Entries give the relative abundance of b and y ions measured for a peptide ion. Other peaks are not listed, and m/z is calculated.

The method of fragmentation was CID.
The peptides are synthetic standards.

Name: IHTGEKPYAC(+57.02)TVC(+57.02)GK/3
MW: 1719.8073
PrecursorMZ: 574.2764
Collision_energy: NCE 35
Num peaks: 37
204.134 1 y2
205.113 1 b4(2+)
232.120 1 y4(2+)
251.150 24 b2
333.682 1 b6(2+)
352.198 2 b3
362.659 1 y6(2+)
364.165 2 y3
382.208 1 b7(2+)
398.178 1 y7(2+)
409.219 1 b4
463.233 2 y4
499.259 1 b9(2+)
528.236 9 y9(2+)
538.262 10 b5
579.274 1 b10(2+)
592.284 4 y10(2+)
629.798 1 b11(2+)
656.805 2 y11(2+)
666.357 2 b6
679.332 1 b12(2+)
685.316 29 y12(2+)
724.312 5 y6
735.839 100 y13(2+)
763.410 1 b7
787.858 3 b14(2+)
795.349 6 y7
804.369 3 y14(2+)
926.473 1 b8
958.412 1 y8
997.510 1 b9
1055.465 7 y9
1157.541 1 b10
1183.560 1 y10
1312.602 1 y11
1357.657 1 b12
1369.624 1 y12

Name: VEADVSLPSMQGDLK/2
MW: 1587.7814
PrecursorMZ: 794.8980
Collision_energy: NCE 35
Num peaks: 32
229.118 1 b2
260.197 1 y2
300.155 1 b3
375.224 1 y3
389.692 1 y7(2+)
415.182 6 b4
432.245 2 y4
438.218 1 y8(2+)
514.251 10 b5
538.276 1 y10(2+)
560.304 3 y5
587.810 1 y11(2+)
601.283 4 b6
645.324 1 y12(2+)
680.842 3 y13(2+)
691.344 1 y6
714.367 32 b7
745.364 1 y14(2+)
778.376 2 y7
811.420 1 b8
875.429 100 y8
898.452 1 b9
988.513 15 y9
1029.492 1 b10
1075.545 41 y10
1157.551 2 b11
1174.614 4 y11
1214.572 1 b12
1289.641 3 y12
1329.599 2 b13
1360.678 3 y13
1442.683 2 b14

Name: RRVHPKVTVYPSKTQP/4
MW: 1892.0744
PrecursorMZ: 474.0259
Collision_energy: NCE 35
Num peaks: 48
157.108 1 b2(2+)
183.784 1 b4(3+)
216.135 1 b5(3+)
237.140 1 y4(2+)
244.129 1 y2
258.833 1 b6(3+)
275.172 8 b4(2+)
280.656 2 y5(2+)
291.856 1 b7(3+)
313.210 3 b2
325.538 2 b8(3+)
329.182 55 y6(2+)
345.177 1 y3
358.561 10 b9(3+)
387.746 4 b6(2+)
410.714 28 y7(2+)
412.278 2 b3
412.916 77 b10(3+)
416.571 3 y11(3+)
437.280 14 b7(2+)
445.267 24 b11(3+)
448.922 2 y12(3+)
473.272 1 y4
474.277 1 b12(3+)
487.804 3 b8(2+)
494.609 1 y13(3+)
510.772 1 y9(2+)
516.976 5 b13(3+)
527.631 2 y14(3+)
537.338 45 b9(2+)
549.337 1 b4
550.658 6 b14(3+)
560.304 17 y5
560.306 17 y10(2+)
579.665 2 y15(3+)
593.344 100 b15(3+)
618.870 91 b10(2+)
624.353 2 y11(2+)
646.390 1 b5
657.357 95 y6
710.912 1 b12(2+)
741.409 1 y13(2+)
774.960 2 b13(2+)
820.420 8 y7
825.484 1 b14(2+)
919.488 1 y8
974.601 1 b8
1073.669 1 b9

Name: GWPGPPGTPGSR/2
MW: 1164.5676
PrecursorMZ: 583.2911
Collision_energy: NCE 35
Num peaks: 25
175.119 1 y1
244.108 2 b2
262.151 1 y2
319.172 1 y3
336.177 1 y7(2+)
341.161 1 b3
384.704 7 y8(2+)
398.182 1 b4
413.214 1 y9(2+)
416.225 1 y4
461.741 100 y10(2+)
495.235 1 b5
517.273 1 y5
554.780 1 y11(2+)
574.294 7 y6
592.288 1 b6
649.309 1 b7
671.347 1 y7
750.357 1 b8
768.400 3 y8
825.421 2 y9
847.410 1 b9
904.431 1 b10
922.474 3 y10
991.463 1 b11

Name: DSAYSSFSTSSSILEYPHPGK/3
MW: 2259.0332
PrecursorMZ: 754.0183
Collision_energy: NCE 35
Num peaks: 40
219.627 1 y4(2+)
268.153 1 y5(2+)
274.103 8 b3
301.187 2 y3
349.685 1 y6(2+)
414.206 1 y7(2+)
437.167 6 b4
438.246 3 y4
524.199 6 b5
527.290 1 y9(2+)
535.299 4 y5
611.231 5 b6
614.322 4 y11(2+)
657.838 5 y12(2+)
698.362 6 y6
708.362 8 y13(2+)
758.299 1 b7
825.412 25 y15(2+)
827.405 5 y7
845.331 8 b8
868.928 19 y16(2+)
912.444 100 y17(2+)
940.489 3 y8
980.434 1 b18(2+)
993.976 89 y18(2+)
1028.960 2 b19(2+)
1029.494 34 y19(2+)
1033.411 1 b10
1053.573 2 y9
1057.471 6 b20(2+)
1073.010 1 y20(2+)
1120.443 2 b11
1140.605 1 y10
1207.475 1 b12
1227.637 1 y11
1314.669 1 y12
1320.559 1 b13
1415.717 1 y13
1433.643 1 b14
1562.686 1 b15

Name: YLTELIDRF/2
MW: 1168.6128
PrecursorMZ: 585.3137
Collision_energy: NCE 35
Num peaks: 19
166.086 3 y1
277.155 33 b2
322.187 10 y2
332.195 1 y5(2+)
378.202 16 b3
437.214 44 y3
447.240 12 y7(2+)
502.774 64 b8(2+)
503.782 1 y8(2+)
507.245 14 b4
550.298 55 y4
620.329 23 b5
663.382 30 y5
733.413 20 b6
792.425 23 y6
848.440 8 b7
893.473 100 y7
1004.541 45 b8
1006.557 4 y8

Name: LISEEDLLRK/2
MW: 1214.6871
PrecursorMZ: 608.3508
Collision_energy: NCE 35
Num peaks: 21
227.175 10 b2
303.214 6 y2
314.207 3 b3
322.708 1 y5(2+)
387.229 3 y6(2+)
416.298 6 y3
443.250 5 b4
451.751 2 y7(2+)
495.267 100 y8(2+)
529.382 24 y4
551.809 26 y9(2+)
572.293 2 b5
644.409 19 y5
687.320 9 b6
773.452 23 y6
800.404 2 b7
902.494 11 y7
913.488 1 b8
989.526 91 y8
1069.589 11 b9
1102.610 1 y9

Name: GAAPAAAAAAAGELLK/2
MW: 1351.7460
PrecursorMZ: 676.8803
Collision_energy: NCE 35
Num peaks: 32
200.103 1 b3
260.197 2 y2
297.156 1 b4
368.193 3 b5
373.281 4 y3
422.250 1 y9(2+)
439.230 10 b6
493.287 1 y11(2+)
502.324 13 y4
510.267 12 b7
528.806 1 y12(2+)
559.345 31 y5
577.332 100 y13(2+)
581.304 13 b8
612.851 15 y14(2+)
630.382 20 y6
648.370 1 y15(2+)
652.341 18 b9
701.419 20 y7
723.378 16 b10
772.456 23 y8
794.416 27 b11
843.493 17 y9
851.437 11 b12
914.531 17 y10
980.480 5 b13
985.568 4 y11
1056.605 2 y12
1093.564 5 b14
1153.658 6 y13
1206.648 15 b15
1224.695 1 y14

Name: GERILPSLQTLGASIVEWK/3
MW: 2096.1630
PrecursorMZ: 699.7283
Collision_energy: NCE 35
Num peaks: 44
281.155 1 y4(2+)
285.174 1 b5(2+)
333.192 13 y2
343.172 7 b3
377.216 6 b7(2+)
381.213 2 y6(2+)
433.758 3 b8(2+)
445.243 7 y8(2+)
456.257 7 b4
462.235 34 y3
497.788 11 b9(2+)
548.311 27 b10(2+)
552.308 13 y10(2+)
561.303 30 y4
569.341 21 b5
604.854 50 b11(2+)
616.338 13 y11(2+)
633.364 37 b12(2+)
666.393 6 b6
668.883 70 b13(2+)
672.880 11 y12(2+)
674.387 19 y5
712.399 5 b14(2+)
716.396 4 y13(2+)
753.425 8 b7
761.419 36 y6
764.922 5 y14(2+)
768.941 21 b15(2+)
818.475 67 b16(2+)
821.464 6 y15(2+)
832.456 22 y7
866.509 8 b8
878.006 2 y16(2+)
882.996 41 b17(2+)
889.478 100 y8
976.036 44 b18(2+)
994.568 7 b9
1002.562 10 y9
1020.578 1 y18(2+)
1095.616 3 b10
1103.609 7 y10
1208.700 1 b11
1231.668 2 y11
1265.721 1 b12

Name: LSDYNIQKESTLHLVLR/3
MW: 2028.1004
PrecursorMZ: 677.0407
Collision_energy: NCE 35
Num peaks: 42
201.123 1 b2
288.203 6 y2
316.150 7 b3
319.211 24 y5(2+)
375.753 6 y6(2+)
387.271 20 y3
426.277 5 y7(2+)
469.793 15 y8(2+)
479.214 2 b4
500.355 49 y4
534.314 6 y9(2+)
546.272 4 b9(2+)
589.788 4 b10(2+)
593.257 8 b5
598.362 27 y10(2+)
637.414 76 y5
662.391 11 y11(2+)
696.854 2 b12(2+)
706.341 6 b6
718.933 32 y12(2+)
750.498 20 y6
765.383 27 b13(2+)
775.954 39 y13(2+)
821.925 17 b14(2+)
834.399 5 b7
851.546 12 y7
857.486 59 y14(2+)
871.460 12 b15(2+)
914.999 100 y15(2+)
928.002 21 b16(2+)
938.578 15 y8
958.515 75 y16(2+)
962.494 2 b8
1067.621 11 y9
1091.537 8 b9
1178.569 2 b10
1195.716 5 y10
1279.616 4 b11
1323.774 2 y11
1392.701 6 b12
1436.858 1 y12
1529.759 1 b13

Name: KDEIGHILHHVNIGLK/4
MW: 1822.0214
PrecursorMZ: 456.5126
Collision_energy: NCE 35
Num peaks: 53
147.113 3 y1
159.113 1 y3(2+)
187.090 1 b3(2+)
227.450 3 b6(3+)
244.129 1 b2
260.197 1 y2
265.145 1 b7(3+)
272.676 1 y5(2+)
302.840 1 b8(3+)
306.515 1 y8(3+)
317.218 4 y3
322.211 4 y6(2+)
340.672 7 b6(2+)
344.210 1 y9(3+)
348.526 1 b9(3+)
373.172 2 b3
381.905 5 y10(3+)
390.740 31 y7(2+)
394.212 9 b10(3+)
397.214 3 b7(2+)
427.235 17 b11(3+)
427.591 17 y11(3+)
430.302 4 y4
446.598 3 y12(3+)
459.269 2 y8(2+)
484.293 13 y13(3+)
486.256 1 b4
502.944 2 b13(3+)
515.811 25 y9(2+)
521.951 32 b14(3+)
522.285 32 b9(2+)
527.307 9 y14(3+)
543.277 2 b5
544.345 25 y5
565.649 100 y15(3+)
572.353 37 y10(2+)
590.815 12 b10(2+)
640.883 5 y11(2+)
643.414 13 y6
669.394 10 y12(2+)
680.336 5 b6
697.370 1 b12(2+)
725.936 5 y13(2+)
753.912 1 b13(2+)
780.473 5 y7
782.423 15 b14(2+)
790.457 1 y14(2+)
793.420 1 b7
906.504 1 b8
917.532 1 y8
1030.616 1 y9
1043.563 1 b9
1143.700 1 y10

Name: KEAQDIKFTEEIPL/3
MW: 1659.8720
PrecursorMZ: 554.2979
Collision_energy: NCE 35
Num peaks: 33
165.095 1 b3(2+)
229.124 17 b4(2+)
229.155 17 y2
258.145 1 b2
286.637 1 b5(2+)
329.182 1 b3
342.239 1 y3
343.179 1 b6(2+)
407.227 1 b7(2+)
457.241 1 b4
471.281 1 y4
480.761 1 b8(2+)
488.771 1 y8(2+)
531.285 1 b9(2+)
545.313 2 y9(2+)
572.267 1 b5
595.806 1 b10(2+)
600.324 1 y5
602.827 1 y10(2+)
660.328 1 b11(2+)
666.856 1 y11(2+)
685.352 3 b6
701.372 1 y6
702.374 1 y12(2+)
716.870 100 b12(2+)
765.396 2 b13(2+)
766.896 2 y13(2+)
813.446 1 b7
848.440 1 y7
960.515 1 b8
976.535 1 y8
1061.563 1 b9
1190.605 1 b10

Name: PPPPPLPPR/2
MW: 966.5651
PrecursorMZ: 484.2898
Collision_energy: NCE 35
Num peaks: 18
175.119 1 y1
195.113 5 b2
241.658 1 y4(2+)
272.172 1 y2
290.184 5 y5(2+)
292.166 1 b3
338.711 23 y6(2+)
369.224 4 y3
387.237 100 y7(2+)
389.218 1 b4
435.763 49 y8(2+)
579.361 11 y5
599.355 1 b6
676.414 7 y6
696.408 1 b7
773.467 22 y7
793.461 1 b8
870.520 2 y8

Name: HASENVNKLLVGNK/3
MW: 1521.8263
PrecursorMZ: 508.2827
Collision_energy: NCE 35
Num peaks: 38
147.113 2 y1
209.103 32 b2
209.126 32 y4(2+)
213.093 3 b4(2+)
261.156 5 y2
270.114 2 b5(2+)
296.135 3 b3
318.177 26 y3
322.211 4 y6(2+)
386.258 13 y7(2+)
417.246 40 y4
425.178 15 b4
440.717 5 b8(2+)
443.279 21 y8(2+)
492.814 13 y9(2+)
497.259 54 b9(2+)
530.330 66 y5
539.221 46 b5
549.835 26 y10(2+)
553.801 20 b10(2+)
603.336 14 b11(2+)
614.356 7 y11(2+)
631.846 8 b12(2+)
638.289 56 b6
643.414 70 y6
657.872 100 y12(2+)
688.868 7 b13(2+)
693.391 91 y13(2+)
752.332 33 b7
771.509 18 y7
880.427 12 b8
885.552 13 y8
984.620 1 y9
993.511 1 b9
1098.663 1 y10
1106.595 1 b10
1205.664 1 b11
1227.706 1 y11